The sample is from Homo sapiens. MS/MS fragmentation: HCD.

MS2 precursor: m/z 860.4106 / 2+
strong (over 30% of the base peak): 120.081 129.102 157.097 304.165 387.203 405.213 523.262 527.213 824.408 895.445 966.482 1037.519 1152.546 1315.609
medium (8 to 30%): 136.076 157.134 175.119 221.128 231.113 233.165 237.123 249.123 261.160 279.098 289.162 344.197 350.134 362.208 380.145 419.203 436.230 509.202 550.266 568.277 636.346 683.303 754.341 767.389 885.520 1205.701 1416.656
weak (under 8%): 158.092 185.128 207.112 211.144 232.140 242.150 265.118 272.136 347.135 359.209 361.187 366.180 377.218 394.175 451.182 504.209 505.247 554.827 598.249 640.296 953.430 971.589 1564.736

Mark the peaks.
y_1 +R 175.119, y_2 +G 232.140, y_3 +G 289.162, y_4 +F 436.230, y_5 +S 523.262, y_6 +L 636.346, y_7 +M 767.389, y_8 +G 824.408, y_9 +A 895.445, y_10 +A 966.482, y_11 +A 1037.519, y_12 +D 1152.546, y_13 +Y 1315.609, y_14 +T 1416.656, b_1 +[+43.0058]-L 157.097, b_2 +F 304.165, b_3 +T 405.213, b_4 +Y 568.277, b_5 +D 683.303, b_6 +A 754.341, b_9 +AAG 953.430, y_1-NH3 158.092, y_3-NH3 272.136, y_4-NH3 419.203, y_5-H2O 505.247, b_3-H2O 387.203, b_4-H2O 550.266, a_1 129.102, a_3 377.218, int FT-CO 221.128, int FT-H2O 231.113, int TY-CO 237.123, int FT 249.123, int TY 265.118, int YD 279.098, int YDA 350.134, int TYD 380.145, int TYDA 451.182, int FTYD 527.213, immonium F 120.081, immonium Y 136.076

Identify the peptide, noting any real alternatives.
[+43.0058]-LFTYDAAAGMLSFGGR
Est. probability: 0.99